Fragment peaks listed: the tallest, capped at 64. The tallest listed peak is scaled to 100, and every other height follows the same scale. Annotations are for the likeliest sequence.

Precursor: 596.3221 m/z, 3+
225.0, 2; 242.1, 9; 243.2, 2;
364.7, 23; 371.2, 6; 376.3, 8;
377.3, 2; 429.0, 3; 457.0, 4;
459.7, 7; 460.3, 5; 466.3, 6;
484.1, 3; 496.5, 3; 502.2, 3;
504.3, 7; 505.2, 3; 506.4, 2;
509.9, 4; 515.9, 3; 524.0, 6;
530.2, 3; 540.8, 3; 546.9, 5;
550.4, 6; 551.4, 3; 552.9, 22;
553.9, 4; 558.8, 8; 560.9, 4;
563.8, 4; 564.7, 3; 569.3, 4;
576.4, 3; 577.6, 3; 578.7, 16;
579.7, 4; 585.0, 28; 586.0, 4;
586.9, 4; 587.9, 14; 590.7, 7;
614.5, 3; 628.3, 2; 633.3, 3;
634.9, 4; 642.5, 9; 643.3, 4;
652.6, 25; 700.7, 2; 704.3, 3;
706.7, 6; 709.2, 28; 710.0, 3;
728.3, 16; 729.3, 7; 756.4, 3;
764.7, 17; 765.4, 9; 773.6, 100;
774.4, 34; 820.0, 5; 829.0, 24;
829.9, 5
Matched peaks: 242.1 -> b2, 376.3 -> y1, 377.3 -> y1 isotope, 484.1 -> b4, 558.8 -> y11+++, 587.9 -> y7++, 642.5 -> b10++, 652.6 -> y8++, 709.2 -> y9++, 773.6 -> y10++
Sequence: LQELEQQREEQK(tmt) (confidence 99%)
Modifications: a TMT 6/10/11-plex tag on K12; Chemical formula: C72[13C]4H128N21[15N]O27; Monoisotopic mass: 1785.9424 Da; Mass error: +1.2 ppm; Explained intensity: 36%; Bonds covered: 7 of 11; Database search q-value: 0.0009; Protein match: A-kinase anchor protein 17A (AKAP17A, Q02040)

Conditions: Taxon: Homo sapiens. The digesting enzyme was trypsin. Fragmentation was carried out by CID, with Orbitrap Fusion Lumos as the instrument. Fragment masses are of low resolution, good to about 0.5 m/z.